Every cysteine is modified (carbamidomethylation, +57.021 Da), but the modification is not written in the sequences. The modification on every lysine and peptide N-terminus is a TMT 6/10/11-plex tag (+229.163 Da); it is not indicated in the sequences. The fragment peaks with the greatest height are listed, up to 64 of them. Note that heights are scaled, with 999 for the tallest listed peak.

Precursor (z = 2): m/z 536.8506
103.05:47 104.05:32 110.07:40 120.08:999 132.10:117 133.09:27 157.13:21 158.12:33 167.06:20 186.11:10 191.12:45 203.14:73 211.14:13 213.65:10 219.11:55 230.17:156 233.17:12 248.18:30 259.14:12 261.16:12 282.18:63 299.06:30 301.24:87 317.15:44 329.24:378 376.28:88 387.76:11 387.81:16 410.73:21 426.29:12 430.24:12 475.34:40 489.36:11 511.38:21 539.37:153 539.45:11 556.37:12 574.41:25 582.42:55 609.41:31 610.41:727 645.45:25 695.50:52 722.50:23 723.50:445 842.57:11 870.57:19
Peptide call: VPLALFAL
Probability correct: 0.99
Not ruled out: none in contention
Modifications: only the fixed ones
Calculated mass: 1071.6895 Da
Error: -2.7 ppm
Intensity explained: 84%
Cleavages seen: 7 of 7
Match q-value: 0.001
Organism: Homo sapiens
Neutral mass: 1071.687 Da
Stretches of unproven order: none
Peak annotations:
120.08	imm(F)
132.10	y1
191.12	internal FA-CO
203.14	y2
211.14	internal PL
219.11	internal FA
230.17	whole tag
233.17	internal LF-CO
261.16	internal LF
282.18	internal PLA
301.24	a1
329.24	b1
426.29	b2
511.38	a3
539.37	b3
582.42	a4
610.41	b4
695.50	a5
723.50	b5
842.57	a6
870.57	b6

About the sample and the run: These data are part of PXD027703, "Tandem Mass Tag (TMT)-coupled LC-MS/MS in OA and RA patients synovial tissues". The sample analysed here came from Homo sapiens. Recorded for this sample: run type: fraction series; material: synovial tissue; mixed groups: rheumatoid arthritis pools and osteoarthritis pools; extract: high pH reversed-phase peptide fraction. The digest was prepared with trypsin. Spectra from Q Exactive, fragmentation method HCD.